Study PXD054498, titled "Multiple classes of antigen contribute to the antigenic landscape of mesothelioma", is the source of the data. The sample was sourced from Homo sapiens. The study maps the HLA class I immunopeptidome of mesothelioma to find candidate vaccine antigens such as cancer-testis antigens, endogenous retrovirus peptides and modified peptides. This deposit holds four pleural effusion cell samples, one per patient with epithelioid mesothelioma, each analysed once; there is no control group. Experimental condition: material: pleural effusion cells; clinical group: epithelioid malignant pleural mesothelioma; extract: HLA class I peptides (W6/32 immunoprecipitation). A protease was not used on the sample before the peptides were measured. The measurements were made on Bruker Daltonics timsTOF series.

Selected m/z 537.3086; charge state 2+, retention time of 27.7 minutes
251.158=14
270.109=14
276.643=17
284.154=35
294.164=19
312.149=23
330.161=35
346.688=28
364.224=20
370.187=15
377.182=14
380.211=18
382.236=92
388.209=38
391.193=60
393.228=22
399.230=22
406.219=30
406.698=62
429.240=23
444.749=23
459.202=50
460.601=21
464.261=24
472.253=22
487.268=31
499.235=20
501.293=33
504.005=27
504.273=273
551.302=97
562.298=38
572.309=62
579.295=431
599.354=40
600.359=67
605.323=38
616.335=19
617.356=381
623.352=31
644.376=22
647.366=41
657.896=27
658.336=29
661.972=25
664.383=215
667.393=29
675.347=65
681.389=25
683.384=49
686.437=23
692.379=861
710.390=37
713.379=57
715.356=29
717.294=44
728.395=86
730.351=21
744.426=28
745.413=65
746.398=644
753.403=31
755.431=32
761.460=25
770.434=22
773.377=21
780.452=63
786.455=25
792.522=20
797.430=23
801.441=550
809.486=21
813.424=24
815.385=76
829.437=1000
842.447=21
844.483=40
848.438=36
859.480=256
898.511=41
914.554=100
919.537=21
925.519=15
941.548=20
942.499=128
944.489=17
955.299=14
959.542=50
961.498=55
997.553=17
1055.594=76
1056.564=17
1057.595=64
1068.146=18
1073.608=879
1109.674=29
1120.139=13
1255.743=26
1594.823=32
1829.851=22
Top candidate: HRVGEIHLL
Reliability: high, 99%
Molecular formula: C48H80N16O12 | Mass error: -10.7 ppm | Cleavages seen: 6 of 8 | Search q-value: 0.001 | Order not fixed by the main ion series: H1-R2, G4-E5
Fragment assignments:
- 382.236: y3+
- 681.389: y6+
- 780.452: y7+
- 294.164: b2+
- 393.228: b3+
- 579.295: b5+
- 692.379: b6+
- 346.688: b6++
- 829.437: b7+
- 942.499: b8+
- 364.224: y3-H2O+
- 919.537: y8-NH3+
- 675.347: b6-NH3+
- 406.219: b7-H2O++
- 406.698: b7-NH3++
- 925.519: b8-NH3+
- 551.302: a5+
- 664.383: a6+
- 801.441: a7+
- 1073.608: precursor+